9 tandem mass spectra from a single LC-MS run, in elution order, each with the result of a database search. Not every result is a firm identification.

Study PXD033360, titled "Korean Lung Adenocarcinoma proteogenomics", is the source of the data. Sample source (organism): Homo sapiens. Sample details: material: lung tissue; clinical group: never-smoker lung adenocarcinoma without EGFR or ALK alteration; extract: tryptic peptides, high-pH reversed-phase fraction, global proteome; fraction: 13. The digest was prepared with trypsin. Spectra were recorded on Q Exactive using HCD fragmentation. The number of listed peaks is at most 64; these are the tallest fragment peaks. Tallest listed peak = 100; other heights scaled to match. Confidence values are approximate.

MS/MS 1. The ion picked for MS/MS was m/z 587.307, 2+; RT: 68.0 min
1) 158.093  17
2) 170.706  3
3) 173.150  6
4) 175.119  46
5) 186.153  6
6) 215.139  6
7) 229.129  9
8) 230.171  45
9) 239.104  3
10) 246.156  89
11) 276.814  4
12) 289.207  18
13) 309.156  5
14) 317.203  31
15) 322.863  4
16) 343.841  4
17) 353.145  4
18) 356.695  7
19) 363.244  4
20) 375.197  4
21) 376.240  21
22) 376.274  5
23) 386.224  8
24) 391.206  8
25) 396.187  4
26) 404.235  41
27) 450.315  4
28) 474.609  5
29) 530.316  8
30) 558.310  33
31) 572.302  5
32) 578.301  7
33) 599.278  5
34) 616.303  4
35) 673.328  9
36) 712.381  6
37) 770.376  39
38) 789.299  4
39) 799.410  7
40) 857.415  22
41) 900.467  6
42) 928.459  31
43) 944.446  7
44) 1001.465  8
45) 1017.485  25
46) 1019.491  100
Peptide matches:
- (+229.16)-SSPGPGSEAR | near certain
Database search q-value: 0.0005
Protein's organism: Homo sapiens
Observed mass: 1172.599 Da
Explained peaks: {"y_1-NH3": 158.093, "y_1": 175.119, "y_2-NH3": 229.129, "tag ion": 230.171, "y_2": 246.156, "a_1": 289.207, "int. PGPG": 309.156, "b_1": 317.203, "y_3": 375.197, "a_2": 376.240, "b_2-H2O": 386.224, "int. PGPGS": 396.187, "b_2": 404.235, "a_4": 530.316, "b_4": 558.310, "prec-H2O^2": 578.301, "y_6-NH3": 599.278, "y_6": 616.303, "y_7": 673.328, "b_6": 712.381, "y_8": 770.376, "b_7": 799.410, "y_9": 857.415, "a_8": 900.467, "b_8": 928.459}

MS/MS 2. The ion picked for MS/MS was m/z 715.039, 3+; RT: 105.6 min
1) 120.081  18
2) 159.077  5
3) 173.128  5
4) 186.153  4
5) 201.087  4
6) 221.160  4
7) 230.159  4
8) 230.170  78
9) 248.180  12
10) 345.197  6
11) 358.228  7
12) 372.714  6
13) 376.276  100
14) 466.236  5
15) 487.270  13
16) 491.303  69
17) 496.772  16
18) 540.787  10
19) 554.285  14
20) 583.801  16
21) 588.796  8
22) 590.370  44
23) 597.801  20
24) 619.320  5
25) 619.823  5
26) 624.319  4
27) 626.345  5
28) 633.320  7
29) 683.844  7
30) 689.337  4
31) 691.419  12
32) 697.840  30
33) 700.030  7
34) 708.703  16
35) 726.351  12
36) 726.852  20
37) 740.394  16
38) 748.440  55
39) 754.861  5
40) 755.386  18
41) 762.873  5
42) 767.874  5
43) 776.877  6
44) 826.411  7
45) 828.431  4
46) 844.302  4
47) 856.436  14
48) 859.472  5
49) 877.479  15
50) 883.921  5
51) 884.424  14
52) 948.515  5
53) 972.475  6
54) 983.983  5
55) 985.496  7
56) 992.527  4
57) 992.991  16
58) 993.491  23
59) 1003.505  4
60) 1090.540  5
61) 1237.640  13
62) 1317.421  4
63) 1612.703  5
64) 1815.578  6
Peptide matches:
- (+229.16)-QERETFSSAEGTVDK(+229.16) with an M+1 precursor | near certain
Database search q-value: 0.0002
Protein's organism: Homo sapiens
Observed mass: 2142.095 Da (M+1 peak)
Explained peaks: {"imm(F)": 120.081, "int. SA": 159.077, "int. AE": 201.087, "tag ion": 230.170, "b_1": 358.228, "y_1": 376.276, "b_2": 487.270, "y_2": 491.303, "b_7^2": 554.285, "b_8-H2O^2": 588.796, "y_3": 590.370, "b_8^2": 597.801, "b_9-H2O^2": 624.319, "b_3-NH3": 626.345, "b_9^2": 633.320, "y_4": 691.419, "b_10^2": 697.840, "prec-H2O^3": 708.703, "b_11^2": 726.351, "b_11^2 isotope": 726.852, "y_5": 748.440, "b_4-NH3": 755.386, "b_12-H2O^2": 767.874, "b_12^2": 776.877, "b_13^2": 826.411, "y_13^2": 828.431, "b_5-NH3": 856.436, "y_6-H2O": 859.472, "y_6": 877.479, "b_14^2": 883.921, "b_14^2 isotope": 884.424, "y_7": 948.515, "b_6-NH3": 1003.505, "b_7-NH3": 1090.540}

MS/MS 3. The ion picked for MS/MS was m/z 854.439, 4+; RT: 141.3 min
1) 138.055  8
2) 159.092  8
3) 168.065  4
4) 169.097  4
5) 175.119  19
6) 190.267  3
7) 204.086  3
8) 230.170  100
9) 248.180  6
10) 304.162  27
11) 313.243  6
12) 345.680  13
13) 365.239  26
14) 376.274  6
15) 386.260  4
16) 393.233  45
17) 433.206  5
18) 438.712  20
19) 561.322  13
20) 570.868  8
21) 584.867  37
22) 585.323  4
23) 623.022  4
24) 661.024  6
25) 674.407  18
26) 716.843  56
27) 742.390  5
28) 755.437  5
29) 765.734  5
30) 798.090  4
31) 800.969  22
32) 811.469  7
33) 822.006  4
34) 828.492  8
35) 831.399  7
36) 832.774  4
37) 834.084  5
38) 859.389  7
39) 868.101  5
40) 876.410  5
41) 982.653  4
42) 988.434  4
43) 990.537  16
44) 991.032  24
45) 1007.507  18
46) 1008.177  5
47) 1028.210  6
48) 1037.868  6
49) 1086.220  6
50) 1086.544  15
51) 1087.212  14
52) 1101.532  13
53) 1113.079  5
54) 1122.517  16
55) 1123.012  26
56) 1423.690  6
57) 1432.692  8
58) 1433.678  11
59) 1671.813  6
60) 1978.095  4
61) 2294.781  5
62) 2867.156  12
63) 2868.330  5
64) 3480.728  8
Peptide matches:
- (+229.16)-YPALHK(+229.16)PENQDIDWGALEGETREER with an M+3 precursor | likely
- (+229.16)-YPALHK(+229.16)PEN(+0.98)QDIDWGALEGETREER with an M+2 precursor | long shot
The extra dalton could be deamidation or an isotope peak.
Protein's organism: Homo sapiens
Observed mass: 3413.727 Da (M+3 peak)
Explained peaks for the leading candidate: {"imm(W)": 159.092, "int. PA": 169.097, "y_1": 175.119, "tag ion": 230.170, "y_2": 304.162, "y_5^2": 345.680, "a_1": 365.239, "b_1": 393.233, "y_3": 433.206, "y_7^2": 438.712, "b_3": 561.322, "b_6^2": 584.867, "b_4": 674.407, "y_12^2": 716.843, "b_5": 811.469, "y_7-NH3": 859.389, "y_7": 876.410, "y_8-NH3": 988.434, "b_13^2": 990.537, "b_13^2 isotope": 991.032, "y_19^2": 1122.517, "y_19^2 isotope": 1123.012, "y_12": 1432.692}

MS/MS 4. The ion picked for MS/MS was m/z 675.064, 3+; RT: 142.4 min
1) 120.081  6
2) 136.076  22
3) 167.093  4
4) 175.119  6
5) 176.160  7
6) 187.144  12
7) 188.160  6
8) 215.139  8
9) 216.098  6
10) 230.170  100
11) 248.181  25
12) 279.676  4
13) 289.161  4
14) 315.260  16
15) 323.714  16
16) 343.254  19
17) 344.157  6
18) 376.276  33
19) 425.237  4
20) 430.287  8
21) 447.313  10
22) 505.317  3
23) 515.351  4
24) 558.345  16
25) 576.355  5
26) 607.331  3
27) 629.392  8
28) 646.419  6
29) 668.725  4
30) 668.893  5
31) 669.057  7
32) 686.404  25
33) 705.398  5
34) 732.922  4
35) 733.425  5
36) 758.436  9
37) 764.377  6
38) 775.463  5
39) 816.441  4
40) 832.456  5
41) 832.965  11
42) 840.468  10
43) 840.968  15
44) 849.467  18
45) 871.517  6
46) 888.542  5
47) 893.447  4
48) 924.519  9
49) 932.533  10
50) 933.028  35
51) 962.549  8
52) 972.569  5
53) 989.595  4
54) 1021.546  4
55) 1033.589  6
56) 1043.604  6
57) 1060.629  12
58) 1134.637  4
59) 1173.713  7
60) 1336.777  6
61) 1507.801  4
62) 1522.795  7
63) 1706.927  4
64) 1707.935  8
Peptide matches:
- (+229.16)-ISQQYLATLENRK(+229.16) with an M+1 precursor | near certain
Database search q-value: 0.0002
Protein's organism: Homo sapiens
Observed mass: 2022.170 Da (M+1 peak)
Explained peaks: {"imm(Y)": 136.076, "int. TL-CO": 187.144, "int. TL": 215.139, "int. SQ": 216.098, "tag ion": 230.170, "a_1": 315.260, "y_3^2": 323.714, "b_1": 343.254, "int. SQQ": 344.157, "y_1": 376.276, "b_2": 430.287, "y_2-NH3": 515.351, "b_3": 558.345, "y_3-NH3": 629.392, "y_3": 646.419, "prec-H2O^3": 668.725, "y_9^2": 668.893, "prec-NH3^3": 669.057, "b_4": 686.404, "y_10^2": 732.922, "y_10^2 isotope": 733.425, "y_4-NH3": 758.436, "y_4": 775.463, "y_12^2": 840.468, "y_12^2 isotope": 840.968, "b_5": 849.467, "y_5-NH3": 871.517, "y_5": 888.542, "b_6": 962.549, "y_6-NH3": 972.569, "y_6": 989.595, "b_7": 1033.589, "y_7-NH3": 1043.604, "y_7": 1060.629, "b_8": 1134.637, "y_8": 1173.713, "y_9": 1336.777}

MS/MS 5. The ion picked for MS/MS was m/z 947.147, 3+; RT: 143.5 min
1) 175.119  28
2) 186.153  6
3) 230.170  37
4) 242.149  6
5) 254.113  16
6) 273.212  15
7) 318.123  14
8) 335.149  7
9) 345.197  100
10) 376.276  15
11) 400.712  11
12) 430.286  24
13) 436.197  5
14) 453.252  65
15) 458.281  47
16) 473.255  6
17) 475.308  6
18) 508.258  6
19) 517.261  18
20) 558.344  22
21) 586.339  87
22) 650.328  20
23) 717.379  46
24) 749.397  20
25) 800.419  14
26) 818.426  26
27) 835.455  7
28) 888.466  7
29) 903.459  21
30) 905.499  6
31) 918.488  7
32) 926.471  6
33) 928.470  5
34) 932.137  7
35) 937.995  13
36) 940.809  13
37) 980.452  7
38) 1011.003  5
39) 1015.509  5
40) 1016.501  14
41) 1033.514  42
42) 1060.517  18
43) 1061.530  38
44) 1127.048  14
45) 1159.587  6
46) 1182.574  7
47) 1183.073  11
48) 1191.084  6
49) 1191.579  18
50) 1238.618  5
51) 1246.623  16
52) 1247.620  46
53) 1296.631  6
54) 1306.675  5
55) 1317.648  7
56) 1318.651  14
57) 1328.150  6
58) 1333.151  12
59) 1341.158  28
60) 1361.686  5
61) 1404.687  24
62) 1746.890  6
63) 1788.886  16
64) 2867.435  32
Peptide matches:
- (+229.16)-DIQMTQTPSSLSASLGDRVSISC(+57.02)R with an M+1 precursor | very likely
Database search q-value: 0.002
Observed mass: 2838.419 Da (M+1 peak)
Explained peaks: {"y_1": 175.119, "tag ion": 230.170, "int. IQ": 242.149, "y_2-NH3": 318.123, "y_2": 335.149, "b_1": 345.197, "a_2": 430.286, "b_2": 458.281, "a_3": 558.344, "b_3": 586.339, "b_4": 717.379, "b_5-H2O": 800.419, "b_5": 818.426, "b_6-H2O": 928.470, "prec-H2O^3": 940.809, "y_19^2": 1011.003, "y_20^2": 1061.530, "y_21^2": 1127.048, "y_22-NH3^2": 1182.574, "y_22-NH3^2 isotope": 1183.073, "y_22^2": 1191.084, "y_22^2 isotope": 1191.579, "y_23-H2O^2": 1238.618, "y_23^2": 1247.620, "b_10": 1318.651}

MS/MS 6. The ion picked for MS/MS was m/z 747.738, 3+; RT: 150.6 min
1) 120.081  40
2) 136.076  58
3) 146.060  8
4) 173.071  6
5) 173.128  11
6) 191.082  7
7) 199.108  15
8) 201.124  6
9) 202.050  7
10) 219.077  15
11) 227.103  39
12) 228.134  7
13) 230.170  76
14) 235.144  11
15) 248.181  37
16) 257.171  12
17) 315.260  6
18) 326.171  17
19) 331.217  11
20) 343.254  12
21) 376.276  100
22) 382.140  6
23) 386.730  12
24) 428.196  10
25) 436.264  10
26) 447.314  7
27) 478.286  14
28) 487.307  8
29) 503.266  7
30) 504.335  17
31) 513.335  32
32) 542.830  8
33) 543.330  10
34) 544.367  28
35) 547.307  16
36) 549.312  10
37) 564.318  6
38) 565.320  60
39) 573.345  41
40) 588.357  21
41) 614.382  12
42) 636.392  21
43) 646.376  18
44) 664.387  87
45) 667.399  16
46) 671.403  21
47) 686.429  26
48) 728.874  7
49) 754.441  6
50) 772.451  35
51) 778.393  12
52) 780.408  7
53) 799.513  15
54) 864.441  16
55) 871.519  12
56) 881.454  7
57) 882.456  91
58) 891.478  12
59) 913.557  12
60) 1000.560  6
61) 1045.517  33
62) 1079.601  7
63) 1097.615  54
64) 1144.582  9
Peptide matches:
- (+229.16)-TFSVW(+31.99)YVPEVTGTHK(+229.16) | very likely
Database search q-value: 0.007
Protein's organism: Homo sapiens
Observed mass: 2240.192 Da
Explained peaks: {"imm(F)": 120.081, "imm(Y)": 136.076, "int. VT-CO": 173.128, "int. PE-CO": 199.108, "int. VT": 201.124, "int. PE": 227.103, "tag ion": 230.170, "y_2^2": 257.171, "int. VPE": 326.171, "b_1": 331.217, "y_1": 376.276, "int. W(+31.99)Y": 382.140, "y_5^2": 386.730, "y_6^2": 436.264, "b_2": 478.286, "y_2": 513.335, "b_3-H2O": 547.307, "y_8^2": 549.312, "b_3": 565.320, "y_3": 614.382, "a_4": 636.392, "b_4-H2O": 646.376, "b_4": 664.387, "y_4": 671.403, "y_5-H2O": 754.441, "y_5": 772.451, "y_11-H2O^2": 780.408, "b_5-H2O": 864.441, "y_6": 871.519, "b_5": 882.456, "y_7": 1000.560, "b_6": 1045.517, "y_8-H2O": 1079.601, "y_8": 1097.615, "b_7": 1144.582}

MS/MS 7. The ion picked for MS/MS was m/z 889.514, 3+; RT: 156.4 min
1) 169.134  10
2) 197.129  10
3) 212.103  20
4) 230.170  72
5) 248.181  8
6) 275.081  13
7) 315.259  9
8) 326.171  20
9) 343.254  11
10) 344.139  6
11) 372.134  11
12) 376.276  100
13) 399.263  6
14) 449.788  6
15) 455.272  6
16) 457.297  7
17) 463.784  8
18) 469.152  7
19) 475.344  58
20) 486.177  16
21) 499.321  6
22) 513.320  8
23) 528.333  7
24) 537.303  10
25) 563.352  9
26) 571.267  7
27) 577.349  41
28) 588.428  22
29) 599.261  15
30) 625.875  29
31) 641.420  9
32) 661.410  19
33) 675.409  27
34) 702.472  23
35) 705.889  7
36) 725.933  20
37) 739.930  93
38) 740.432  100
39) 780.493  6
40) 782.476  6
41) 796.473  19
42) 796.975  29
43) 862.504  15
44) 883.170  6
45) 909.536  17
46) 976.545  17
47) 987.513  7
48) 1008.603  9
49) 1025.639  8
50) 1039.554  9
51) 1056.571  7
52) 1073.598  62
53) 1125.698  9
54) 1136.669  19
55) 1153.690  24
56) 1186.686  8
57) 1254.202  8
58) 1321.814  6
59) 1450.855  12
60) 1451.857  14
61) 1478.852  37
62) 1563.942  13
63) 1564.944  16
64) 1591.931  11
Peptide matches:
- (+229.16)-LNALREVQPVELPNC(+57.02)NLVK(+229.16) with an M+2 precursor | near certain
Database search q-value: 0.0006
Protein's organism: Homo sapiens
Observed mass: 2665.520 Da (M+2 peak)
Explained peaks: {"int. PV-CO": 169.134, "int. PV": 197.129, "int. PN": 212.103, "tag ion": 230.170, "int. NC(+57.02)": 275.081, "a_1": 315.259, "int. PVE": 326.171, "b_1": 343.254, "int. PNC(+57.02)": 372.134, "y_1": 376.276, "b_5^2": 399.263, "b_6-NH3^2": 455.272, "b_2": 457.297, "b_6^2": 463.784, "y_2": 475.344, "int. PNC(+57.02)N": 486.177, "b_7^2": 513.320, "b_3": 528.333, "y_7^2": 537.303, "b_8^2": 577.349, "y_3": 588.428, "int. PNC(+57.02)NL": 599.261, "b_9^2": 625.875, "b_4": 641.420, "b_10^2": 675.409, "y_4": 702.472, "b_11^2": 739.930, "b_11^2 isotope": 740.432, "b_5-NH3": 780.493, "b_12^2": 796.473, "b_12^2 isotope": 796.975, "y_5": 862.504, "prec-NH3^3": 883.170, "b_6-NH3": 909.536, "y_6": 976.545, "b_7-NH3": 1008.603, "b_7": 1025.639, "y_7-NH3": 1056.571, "y_7": 1073.598, "a_8": 1125.698, "b_8-NH3": 1136.669, "b_8": 1153.690, "y_8": 1186.686, "a_11": 1450.855, "a_11 isotope": 1451.857, "b_11": 1478.852, "a_12": 1563.942, "a_12 isotope": 1564.944, "b_12": 1591.931}

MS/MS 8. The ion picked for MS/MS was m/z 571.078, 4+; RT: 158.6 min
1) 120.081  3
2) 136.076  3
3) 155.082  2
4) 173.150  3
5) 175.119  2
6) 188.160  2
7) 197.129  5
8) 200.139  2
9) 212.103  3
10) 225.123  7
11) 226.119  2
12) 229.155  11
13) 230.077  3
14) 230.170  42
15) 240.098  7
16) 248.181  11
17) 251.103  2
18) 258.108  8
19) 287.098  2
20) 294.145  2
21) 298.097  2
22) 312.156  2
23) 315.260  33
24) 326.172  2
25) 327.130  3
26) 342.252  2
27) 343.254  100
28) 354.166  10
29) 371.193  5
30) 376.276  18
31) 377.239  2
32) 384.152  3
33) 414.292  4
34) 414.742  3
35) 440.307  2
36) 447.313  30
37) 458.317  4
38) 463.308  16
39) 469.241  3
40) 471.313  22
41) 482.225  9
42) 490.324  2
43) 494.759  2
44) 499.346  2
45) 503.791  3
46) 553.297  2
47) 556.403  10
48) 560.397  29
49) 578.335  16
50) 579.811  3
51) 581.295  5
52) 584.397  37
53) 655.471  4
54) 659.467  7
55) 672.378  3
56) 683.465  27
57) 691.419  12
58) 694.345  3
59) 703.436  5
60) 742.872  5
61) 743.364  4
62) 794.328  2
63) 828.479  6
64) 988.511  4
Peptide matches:
- (+229.16)-LAGIVIPNDGLC(+57.02)HLDSK(+229.16) with an M+1 precursor | near certain
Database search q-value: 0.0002
Protein's organism: Homo sapiens
Observed mass: 2280.283 Da (M+1 peak)
Explained peaks: {"int. PN": 212.103, "int. ND": 230.077, "tag ion": 230.170, "int. NDG": 287.098, "int. C(+57.02)H": 298.097, "a_1": 315.260, "int. PND": 327.130, "b_1": 343.254, "y_1": 376.276, "int. PNDG": 384.152, "b_2": 414.292, "y_5^2": 414.742, "y_2": 463.308, "b_3": 471.313, "y_6^2": 494.759, "a_4": 556.403, "y_3": 578.335, "y_8^2": 579.811, "b_4": 584.397, "a_5": 655.471, "b_5": 683.465, "y_4": 691.419, "y_10^2": 694.345, "y_11^2": 742.872, "y_5": 828.479, "y_6": 988.511}

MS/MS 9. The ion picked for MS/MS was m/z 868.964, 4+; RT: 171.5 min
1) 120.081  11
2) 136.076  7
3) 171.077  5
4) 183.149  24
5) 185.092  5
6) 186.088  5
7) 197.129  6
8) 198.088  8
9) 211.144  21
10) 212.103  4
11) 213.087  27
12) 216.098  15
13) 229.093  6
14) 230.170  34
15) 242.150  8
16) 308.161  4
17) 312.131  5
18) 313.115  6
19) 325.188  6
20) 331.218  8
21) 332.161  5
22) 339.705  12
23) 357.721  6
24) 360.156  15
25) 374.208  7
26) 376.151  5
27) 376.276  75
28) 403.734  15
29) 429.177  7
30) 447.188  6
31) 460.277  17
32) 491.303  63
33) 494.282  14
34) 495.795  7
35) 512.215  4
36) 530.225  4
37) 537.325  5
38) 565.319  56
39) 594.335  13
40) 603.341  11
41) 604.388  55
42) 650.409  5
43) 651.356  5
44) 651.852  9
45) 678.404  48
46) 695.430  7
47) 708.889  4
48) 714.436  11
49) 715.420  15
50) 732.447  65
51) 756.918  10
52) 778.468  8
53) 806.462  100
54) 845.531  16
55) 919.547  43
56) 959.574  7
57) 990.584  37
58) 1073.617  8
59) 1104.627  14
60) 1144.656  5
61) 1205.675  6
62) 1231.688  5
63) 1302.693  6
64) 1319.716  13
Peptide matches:
- (+229.16)-TYALQLANTNPLYPDFSTSANNIQIDK(+229.16) with an M+2 precursor | near certain
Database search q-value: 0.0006
Protein's organism: Homo sapiens
Observed mass: 3471.827 Da (M+2 peak)
Explained peaks: {"imm(F)": 120.081, "imm(Y)": 136.076, "int. PL-CO": 183.149, "int. PD-CO": 185.092, "int. AN": 186.088, "int. NT-H2O": 198.088, "int. PL": 211.144, "int. NP": 212.103, "int. PD": 213.087, "int. NT": 216.098, "int. NN": 229.093, "tag ion": 230.170, "int. LQ": 242.150, "int. NPL": 325.188, "b_1": 331.218, "y_4-H2O^2": 357.721, "int. PDF": 360.156, "int. PLY": 374.208, "int. YPD": 376.151, "y_1": 376.276, "int. PDFS": 447.188, "y_2": 491.303, "b_2": 494.282, "a_3": 537.325, "b_3": 565.319, "y_3": 604.388, "a_4": 650.409, "b_4": 678.404, "y_4-H2O": 714.436, "y_4-NH3": 715.420, "y_4": 732.447, "a_5": 778.468, "b_5": 806.462, "y_5": 845.531, "b_6": 919.547, "y_6": 959.574, "b_7": 990.584, "y_7": 1073.617, "b_8": 1104.627, "y_8": 1144.656, "b_9": 1205.675, "y_9": 1231.688, "b_10-NH3": 1302.693, "b_10": 1319.716}